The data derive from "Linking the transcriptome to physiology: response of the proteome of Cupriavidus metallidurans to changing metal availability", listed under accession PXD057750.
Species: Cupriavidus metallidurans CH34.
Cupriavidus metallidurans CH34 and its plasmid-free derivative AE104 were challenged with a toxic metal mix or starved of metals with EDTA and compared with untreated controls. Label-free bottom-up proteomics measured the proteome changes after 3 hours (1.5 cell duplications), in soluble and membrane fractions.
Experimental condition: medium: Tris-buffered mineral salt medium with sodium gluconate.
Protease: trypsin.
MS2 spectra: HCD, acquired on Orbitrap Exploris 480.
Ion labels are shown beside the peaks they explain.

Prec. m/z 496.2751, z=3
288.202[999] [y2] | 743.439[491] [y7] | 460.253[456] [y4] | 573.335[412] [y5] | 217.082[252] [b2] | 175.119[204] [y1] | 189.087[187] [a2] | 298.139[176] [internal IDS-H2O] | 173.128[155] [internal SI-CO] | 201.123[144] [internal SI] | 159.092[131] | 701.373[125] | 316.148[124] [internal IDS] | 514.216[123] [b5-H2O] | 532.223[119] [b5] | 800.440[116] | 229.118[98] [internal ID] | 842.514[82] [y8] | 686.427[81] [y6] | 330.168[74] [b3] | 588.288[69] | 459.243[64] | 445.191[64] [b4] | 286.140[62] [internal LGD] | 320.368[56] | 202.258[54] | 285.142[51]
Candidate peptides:
#1 SEIDSIVGLLGDLR | 0.99
Mods: none
Elemental formula: C64H111N17O23
Monoisotopic mass: 1485.8039 Da
Intensity explained: 87%
Order not fixed by the main ion series: S1-E2, G11-D12